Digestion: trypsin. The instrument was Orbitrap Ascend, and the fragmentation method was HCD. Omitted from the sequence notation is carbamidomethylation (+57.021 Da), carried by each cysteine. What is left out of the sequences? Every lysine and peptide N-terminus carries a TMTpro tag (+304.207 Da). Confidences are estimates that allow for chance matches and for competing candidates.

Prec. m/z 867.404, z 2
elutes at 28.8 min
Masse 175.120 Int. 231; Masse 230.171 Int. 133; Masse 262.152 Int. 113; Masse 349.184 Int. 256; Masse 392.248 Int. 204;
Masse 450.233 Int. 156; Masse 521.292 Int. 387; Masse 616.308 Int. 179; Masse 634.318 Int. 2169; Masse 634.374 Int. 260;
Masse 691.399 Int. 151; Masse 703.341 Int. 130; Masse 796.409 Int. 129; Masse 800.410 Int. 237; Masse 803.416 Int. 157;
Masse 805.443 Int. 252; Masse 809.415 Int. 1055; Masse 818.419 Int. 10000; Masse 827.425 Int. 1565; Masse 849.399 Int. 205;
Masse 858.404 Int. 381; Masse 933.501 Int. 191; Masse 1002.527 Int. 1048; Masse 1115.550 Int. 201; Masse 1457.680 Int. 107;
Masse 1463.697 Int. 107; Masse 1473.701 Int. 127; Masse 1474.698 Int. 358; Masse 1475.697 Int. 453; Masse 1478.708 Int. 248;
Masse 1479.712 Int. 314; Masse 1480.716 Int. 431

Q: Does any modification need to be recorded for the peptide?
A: Yep: phosphorylation on S7.

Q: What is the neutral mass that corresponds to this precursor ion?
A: Mass (neutral) 1732.793 Da, computed as (m/z − 1.00728) × 2.

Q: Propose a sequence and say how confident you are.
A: SELGNQS[Phospho]PSTSSR - 99%

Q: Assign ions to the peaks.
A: [(175.120, "y1"), (262.152, "y2"), (349.184, "y3"), (450.233, "y4"), (634.318, "y6"), (392.248, "b1"), (521.292, "b2"), (634.374, "b3"), (691.399, "b4"), (805.443, "b5"), (933.501, "b6"), (616.308, "y6-H2O"), (703.341, "y7-H3PO4"), (1115.550, "y11-H3PO4"), (1002.527, "b7-H3PO4"), (818.419, "p-H3PO4^2+"), (858.404, "p-H2O^2+")]